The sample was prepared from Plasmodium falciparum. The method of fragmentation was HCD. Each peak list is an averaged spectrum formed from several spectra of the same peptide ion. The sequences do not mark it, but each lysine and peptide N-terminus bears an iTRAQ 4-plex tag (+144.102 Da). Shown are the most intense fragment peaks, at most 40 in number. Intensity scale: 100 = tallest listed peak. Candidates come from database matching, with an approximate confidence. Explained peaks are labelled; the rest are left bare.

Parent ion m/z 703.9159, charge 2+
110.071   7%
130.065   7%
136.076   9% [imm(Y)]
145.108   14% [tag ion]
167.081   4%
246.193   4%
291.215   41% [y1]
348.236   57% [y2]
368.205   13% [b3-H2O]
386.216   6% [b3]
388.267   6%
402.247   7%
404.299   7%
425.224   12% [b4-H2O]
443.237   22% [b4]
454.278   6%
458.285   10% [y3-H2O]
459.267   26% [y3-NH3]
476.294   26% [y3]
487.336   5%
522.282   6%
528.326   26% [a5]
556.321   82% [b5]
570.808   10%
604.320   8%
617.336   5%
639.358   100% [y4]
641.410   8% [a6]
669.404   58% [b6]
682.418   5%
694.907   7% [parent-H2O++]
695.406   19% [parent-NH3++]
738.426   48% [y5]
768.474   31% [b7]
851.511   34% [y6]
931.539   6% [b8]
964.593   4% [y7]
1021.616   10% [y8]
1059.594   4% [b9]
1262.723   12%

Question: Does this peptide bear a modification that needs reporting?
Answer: No modifications to list.

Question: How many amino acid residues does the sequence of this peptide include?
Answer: The peptide is 11 residues long.

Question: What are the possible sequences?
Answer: GPSGLLVYQGK (confidence 0.99)

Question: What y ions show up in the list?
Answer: y1, y2, y3, y4, y5, y6, y7 and y8.

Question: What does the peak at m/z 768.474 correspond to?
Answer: m/z: 768.474 | Ion: b7 | Description: the first 7 residues (GPSGLLV), charge 1+

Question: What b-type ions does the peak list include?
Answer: b3, b4, b5, b6, b7, b8 and b9.